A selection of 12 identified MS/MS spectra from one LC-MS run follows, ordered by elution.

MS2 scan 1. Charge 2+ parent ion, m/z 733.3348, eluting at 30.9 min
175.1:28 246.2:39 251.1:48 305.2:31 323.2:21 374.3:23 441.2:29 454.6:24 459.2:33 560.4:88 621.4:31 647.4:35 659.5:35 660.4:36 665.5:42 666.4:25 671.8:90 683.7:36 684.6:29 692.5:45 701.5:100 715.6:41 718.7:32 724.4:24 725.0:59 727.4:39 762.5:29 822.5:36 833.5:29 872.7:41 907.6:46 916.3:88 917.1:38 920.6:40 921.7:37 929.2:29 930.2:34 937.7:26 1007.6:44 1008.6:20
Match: (-17.03)-QLSM(+15.99)SSADSADAKR
Conf.: 99%
Also possible: n/a
Calculated mass: 1464.6515 Da
Explained peaks:
175.1 → y(1)
374.3 → y(3)
560.4 → y(5)
647.4 → y(6)
762.5 → y(7)
833.5 → y(8)
920.6 → y(9)
1007.6 → y(10)
621.4 → y(12)(2+)
459.2 → b(4)
441.2 → b(4)-18
724.4 → precursor-18(2+)
1008.6 → y(10) 13C

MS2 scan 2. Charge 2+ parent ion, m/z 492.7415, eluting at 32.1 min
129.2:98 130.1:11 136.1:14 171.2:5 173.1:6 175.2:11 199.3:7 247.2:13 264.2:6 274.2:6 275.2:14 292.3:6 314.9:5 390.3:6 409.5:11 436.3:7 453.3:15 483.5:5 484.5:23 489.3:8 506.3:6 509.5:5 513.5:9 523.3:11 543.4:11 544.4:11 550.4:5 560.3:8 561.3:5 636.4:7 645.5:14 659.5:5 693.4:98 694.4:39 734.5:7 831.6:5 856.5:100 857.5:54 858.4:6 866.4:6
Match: KYGLNMCR
Conf.: 90%
Also possible: n/a
Explained peaks:
175.2 → y(1)
523.3 → y(4)
636.4 → y(5)
693.4 → y(6)
856.5 → y(7)
292.3 → b(2)
506.3 → y(4)-17
274.2 → b(2)-18
275.2 → b(2)-17
264.2 → a(2)
136.1 → imm Y
694.4 → y(6) 13C
857.5 → y(7) 13C

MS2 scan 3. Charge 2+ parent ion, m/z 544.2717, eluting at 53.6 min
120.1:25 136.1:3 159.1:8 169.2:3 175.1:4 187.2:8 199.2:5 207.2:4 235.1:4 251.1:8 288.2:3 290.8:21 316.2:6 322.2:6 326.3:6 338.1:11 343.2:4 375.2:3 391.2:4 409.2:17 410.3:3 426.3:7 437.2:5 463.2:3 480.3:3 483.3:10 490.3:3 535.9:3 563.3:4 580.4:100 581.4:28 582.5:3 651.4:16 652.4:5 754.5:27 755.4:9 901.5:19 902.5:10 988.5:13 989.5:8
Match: VSFCAPGPPGR
Conf.: 90%
Also possible: n/a
Explained peaks:
175.1 → y(1)
426.3 → y(4)
483.3 → y(5)
580.4 → y(6)
290.8 → y(6)(2+)
651.4 → y(7)
326.3 → y(7)(2+)
754.5 → y(8)
901.5 → y(9)
988.5 → y(10)
187.2 → b(2)
437.2 → b(4)
563.3 → y(6)-17
169.2 → b(2)-18
316.2 → b(3)-18
490.3 → b(5)-18
159.1 → a(2)
480.3 → a(5)
409.2 → a(4) or y(4)-17
120.1 → imm F
581.4 → y(6) 13C
652.4 → y(7) 13C
755.4 → y(8) 13C
902.5 → y(9) 13C
989.5 → y(10) 13C

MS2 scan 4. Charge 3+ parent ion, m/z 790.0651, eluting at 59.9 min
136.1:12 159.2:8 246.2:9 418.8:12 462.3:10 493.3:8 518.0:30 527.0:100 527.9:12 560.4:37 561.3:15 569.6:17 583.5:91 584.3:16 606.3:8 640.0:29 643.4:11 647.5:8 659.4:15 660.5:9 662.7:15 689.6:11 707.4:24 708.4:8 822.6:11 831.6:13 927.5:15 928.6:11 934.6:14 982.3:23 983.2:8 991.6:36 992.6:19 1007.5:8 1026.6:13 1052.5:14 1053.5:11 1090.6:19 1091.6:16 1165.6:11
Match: RHNNQGESELIVGNLTLNM(+15.99)GR
Conf.: 99%
Also possible: n/a
Calculated mass: 2367.1713 Da
Explained peaks:
493.3 → y(4)
606.3 → y(5)
934.6 → y(8)
991.6 → y(9)
1090.6 → y(10)
659.4 → y(12)(2+)
418.8 → b(7)(2+)
462.3 → b(8)(2+)
1052.5 → b(9)
527.0 → b(9)(2+)
1165.6 → b(10)
583.5 → b(10)(2+)
640.0 → b(11)(2+)
689.6 → b(12)(2+)
707.4 → y(6) or b(6)
822.6 → b(15)-18(2+) or y(15)-18(2+)
831.6 → y(15)(2+) or b(15)(2+)
992.6 → y(9) 13C
1053.5 → b(9) 13C
1091.6 → y(10) 13C

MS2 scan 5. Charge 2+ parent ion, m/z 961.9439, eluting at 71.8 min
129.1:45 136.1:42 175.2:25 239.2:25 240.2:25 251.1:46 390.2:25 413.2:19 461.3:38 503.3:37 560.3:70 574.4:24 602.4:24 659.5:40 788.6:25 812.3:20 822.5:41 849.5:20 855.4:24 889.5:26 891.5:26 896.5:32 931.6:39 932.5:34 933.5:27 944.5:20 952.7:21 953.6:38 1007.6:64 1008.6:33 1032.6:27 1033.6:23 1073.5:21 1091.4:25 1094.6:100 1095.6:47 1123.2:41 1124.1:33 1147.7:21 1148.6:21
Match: KQMDVCADVCQQIAGGEK
Conf.: 90%
Also possible: n/a
Explained peaks:
390.2 → y(4)
461.3 → y(5)
933.5 → y(9)
1032.6 → y(10)
1147.7 → y(11)
503.3 → b(4)
602.4 → b(5)
891.5 → b(8)
129.1 → y(1)-18
239.2 → b(2)-18
574.4 → y(6) or a(5)

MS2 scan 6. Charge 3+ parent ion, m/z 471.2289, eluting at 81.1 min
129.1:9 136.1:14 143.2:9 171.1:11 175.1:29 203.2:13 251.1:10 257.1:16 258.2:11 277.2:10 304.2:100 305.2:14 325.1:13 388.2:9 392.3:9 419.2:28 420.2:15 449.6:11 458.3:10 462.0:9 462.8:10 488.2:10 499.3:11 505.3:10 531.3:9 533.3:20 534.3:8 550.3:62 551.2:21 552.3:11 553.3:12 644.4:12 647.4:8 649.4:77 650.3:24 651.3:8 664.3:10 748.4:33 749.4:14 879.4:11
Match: AGQYLMVVMDER
Conf.: 99%
Also possible: n/a
Calculated mass: 1410.6636 Da
Explained peaks:
175.1 → y(1)
304.2 → y(2)
419.2 → y(3)
550.3 → y(4)
649.4 → y(5)
325.1 → y(5)(2+)
748.4 → y(6)
879.4 → y(7)
129.1 → b(2)
257.1 → b(3)
533.3 → b(5)
664.3 → b(6)
647.4 → b(6)-17
505.3 → a(5)
136.1 → imm Y
534.3 → b(5) 13C
551.2 → y(4) 13C
650.3 → y(5) 13C
749.4 → y(6) 13C

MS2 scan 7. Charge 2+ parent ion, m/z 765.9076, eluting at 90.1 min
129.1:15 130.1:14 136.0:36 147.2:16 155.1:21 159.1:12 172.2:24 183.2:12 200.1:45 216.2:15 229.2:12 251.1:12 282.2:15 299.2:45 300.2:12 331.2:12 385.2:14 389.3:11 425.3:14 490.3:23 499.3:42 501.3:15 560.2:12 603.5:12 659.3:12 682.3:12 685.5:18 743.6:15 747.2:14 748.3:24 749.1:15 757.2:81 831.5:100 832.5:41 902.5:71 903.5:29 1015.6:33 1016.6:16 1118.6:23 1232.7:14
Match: QAVNCLAPMITLEK
Conf.: 90%
Also possible: n/a
Explained peaks:
147.2 → y(1)
389.3 → y(3)
490.3 → y(4)
603.5 → y(5)
831.5 → y(7)
902.5 → y(8)
1015.6 → y(9)
1118.6 → y(10)
1232.7 → y(11)
200.1 → b(2)
299.2 → b(3)
129.1 → y(1)-18
183.2 → b(2)-17
282.2 → b(3)-17
682.3 → b(7)-18
172.2 → a(2)
385.2 → a(4)
499.3 → b(5)-17 or y(9)-18(2+)
757.2 → precursor-18(2+)
832.5 → y(7) 13C
903.5 → y(8) 13C
1016.6 → y(9) 13C

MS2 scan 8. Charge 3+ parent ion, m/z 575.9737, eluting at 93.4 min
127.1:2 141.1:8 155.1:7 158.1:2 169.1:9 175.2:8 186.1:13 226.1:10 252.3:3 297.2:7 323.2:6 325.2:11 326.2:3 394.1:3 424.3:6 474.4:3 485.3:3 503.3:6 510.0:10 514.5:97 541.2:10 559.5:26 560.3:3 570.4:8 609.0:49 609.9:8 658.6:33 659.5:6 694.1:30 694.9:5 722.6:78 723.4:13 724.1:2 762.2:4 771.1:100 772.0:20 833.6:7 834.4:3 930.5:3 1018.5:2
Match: ANPGAVVVAIICDRGDR
Conf.: 90%
Also possible: n/a
Explained peaks:
175.2 → y(1)
503.3 → y(4)
252.3 → y(4)(2+)
474.4 → y(8)(2+)
1018.5 → y(9)
510.0 → y(9)(2+)
559.5 → y(10)(2+)
609.0 → y(11)(2+)
658.6 → y(12)(2+)
694.1 → y(13)(2+)
722.6 → y(14)(2+)
771.1 → y(15)(2+)
514.5 → y(15)(3+)
186.1 → b(2)
485.3 → y(4)-18
930.5 → y(8)-17
169.1 → b(2)-17
323.2 → b(4)-17
394.1 → b(5)-17

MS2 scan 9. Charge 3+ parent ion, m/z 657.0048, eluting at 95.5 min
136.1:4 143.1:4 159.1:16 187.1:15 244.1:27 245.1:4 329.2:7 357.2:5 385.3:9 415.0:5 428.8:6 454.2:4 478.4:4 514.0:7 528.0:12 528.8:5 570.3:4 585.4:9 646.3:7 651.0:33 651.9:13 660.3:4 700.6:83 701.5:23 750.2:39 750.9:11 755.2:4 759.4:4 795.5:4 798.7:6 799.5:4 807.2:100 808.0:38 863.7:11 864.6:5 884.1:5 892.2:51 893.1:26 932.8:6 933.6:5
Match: DAGLNVVMDRCPAIEIPR
Conf.: 90%
Also possible: n/a
Explained peaks:
385.3 → y(3)
795.5 → y(7)
528.0 → y(9)(2+)
585.4 → y(10)(2+)
700.6 → y(12)(2+)
750.2 → y(13)(2+)
807.2 → y(14)(2+)
863.7 → y(15)(2+)
892.2 → y(16)(2+)
187.1 → b(2)
244.1 → b(3)
357.2 → b(4)
570.3 → b(6)
454.2 → b(5)-17
159.1 → a(2)
329.2 → a(4)

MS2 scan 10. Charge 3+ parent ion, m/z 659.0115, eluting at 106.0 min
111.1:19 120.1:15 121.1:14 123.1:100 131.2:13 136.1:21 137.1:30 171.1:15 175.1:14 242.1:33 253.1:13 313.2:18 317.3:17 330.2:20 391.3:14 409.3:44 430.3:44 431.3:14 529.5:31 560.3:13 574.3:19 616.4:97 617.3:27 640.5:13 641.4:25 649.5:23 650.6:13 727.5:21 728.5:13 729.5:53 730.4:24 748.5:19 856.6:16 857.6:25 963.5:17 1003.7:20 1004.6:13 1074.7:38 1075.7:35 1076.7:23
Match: ICLIDETGTGDGALSVLAAR
Conf.: 90%
Also possible: n/a
Explained peaks:
175.1 → y(1)
317.3 → y(3)
430.3 → y(4)
529.5 → y(5)
616.4 → y(6)
729.5 → y(7)
857.6 → y(9)
330.2 → b(3)
856.6 → b(18)-18(2+)
431.3 → y(4) 13C
617.3 → y(6) 13C
730.4 → y(7) 13C

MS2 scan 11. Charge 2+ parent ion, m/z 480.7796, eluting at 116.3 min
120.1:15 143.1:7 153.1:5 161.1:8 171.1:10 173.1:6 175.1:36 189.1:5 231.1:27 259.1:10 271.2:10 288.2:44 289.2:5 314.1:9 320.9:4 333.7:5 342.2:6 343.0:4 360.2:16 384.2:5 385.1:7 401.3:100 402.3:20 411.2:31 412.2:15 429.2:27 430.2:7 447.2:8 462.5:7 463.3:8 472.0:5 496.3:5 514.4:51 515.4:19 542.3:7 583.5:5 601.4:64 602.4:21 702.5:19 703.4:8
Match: (-17.03)-QFTSLLLR
Conf.: 99%
Also possible: n/a
Calculated mass: 959.5440 Da
Explained peaks:
175.1 → y(1)
288.2 → y(2)
401.3 → y(3)
514.4 → y(4)
601.4 → y(5)
702.5 → y(6)
259.1 → b(2)
360.2 → b(3)
447.2 → b(4)
271.2 → y(2)-17
384.2 → y(3)-17
583.5 → y(5)-18
342.2 → b(3)-18
429.2 → b(4)-18
542.3 → b(5)-18
231.1 → a(2)
120.1 → imm F
402.3 → y(3) 13C
515.4 → y(4) 13C
602.4 → y(5) 13C
703.4 → y(6) 13C

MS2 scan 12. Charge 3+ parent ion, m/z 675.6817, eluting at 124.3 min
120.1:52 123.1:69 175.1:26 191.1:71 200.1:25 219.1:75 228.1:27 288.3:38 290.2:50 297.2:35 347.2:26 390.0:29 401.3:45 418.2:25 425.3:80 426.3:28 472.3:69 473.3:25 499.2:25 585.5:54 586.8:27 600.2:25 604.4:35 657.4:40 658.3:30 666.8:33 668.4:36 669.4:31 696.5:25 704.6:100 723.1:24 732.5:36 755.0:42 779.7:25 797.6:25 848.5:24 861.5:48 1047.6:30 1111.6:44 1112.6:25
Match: AFAAGVTPAQCFEM[+15.9949]LALIR
Conf.: 90%
Also possible: n/a
Explained peaks:
175.1 → y(1)
288.3 → y(2)
401.3 → y(3)
472.3 → y(4)
585.5 → y(5)
732.5 → y(6)
861.5 → y(7)
1111.6 → y(9)
704.6 → y(12)(2+)
755.0 → y(13)(2+)
219.1 → b(2)
290.2 → b(3)
418.2 → b(5)
191.1 → a(2)
120.1 → imm F
473.3 → y(4) 13C
1112.6 → y(9) 13C

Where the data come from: Protease: trypsin. Setup: Orbitrap Fusion, HCD. MS2 resolution: low (0.5 m/z tolerance).